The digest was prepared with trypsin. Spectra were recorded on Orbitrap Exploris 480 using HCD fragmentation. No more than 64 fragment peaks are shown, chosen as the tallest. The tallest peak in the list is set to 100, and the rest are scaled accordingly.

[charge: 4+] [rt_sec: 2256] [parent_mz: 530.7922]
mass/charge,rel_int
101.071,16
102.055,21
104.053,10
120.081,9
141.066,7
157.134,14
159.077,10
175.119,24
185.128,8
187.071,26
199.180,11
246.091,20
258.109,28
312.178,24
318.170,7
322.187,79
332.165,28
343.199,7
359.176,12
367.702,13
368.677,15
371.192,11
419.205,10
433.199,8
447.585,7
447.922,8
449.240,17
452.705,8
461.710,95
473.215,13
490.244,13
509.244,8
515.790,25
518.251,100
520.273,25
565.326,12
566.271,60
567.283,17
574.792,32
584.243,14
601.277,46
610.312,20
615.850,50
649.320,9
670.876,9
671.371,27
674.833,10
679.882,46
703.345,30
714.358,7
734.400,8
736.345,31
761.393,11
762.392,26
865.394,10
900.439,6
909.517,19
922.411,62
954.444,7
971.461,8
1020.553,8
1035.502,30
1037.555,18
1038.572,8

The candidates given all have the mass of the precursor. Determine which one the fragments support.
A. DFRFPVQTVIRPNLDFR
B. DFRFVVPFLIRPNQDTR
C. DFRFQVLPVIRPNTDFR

Best fit: A
b and y ions that find a matching peak: 11 for A, 3 for B and 4 for C.

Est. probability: 99%
Fragment matches: Imm-Q (101.07) | Imm-F (120.08) | y1 (175.12) | y2 (322.19) | b5(2+) (332.17) | b3 (419.21) | y8(2+) (515.79) | y9(2+) (565.33) | b4 (566.27) | y10(2+) (615.85) | y11-18(2+) (670.88) | b11-18(2+) (671.37) | y11(2+) (679.88) | a6 (734.40) | y6 (761.39) | b6 (762.39)
Likely also present: MNINQLGEAILGESEAHHR/4 at m/z 530.51, with b2 (246.09) | y2 (312.18) | b3 (359.18) | y3 (449.24) | b4 (473.22) | y4 (520.27) | b5 (601.28) | y5 (649.32) | b6 (714.36) | y6 (736.35) | y7 (865.39) | y8 (922.41) | b9 (971.46) | y9 (1035.50)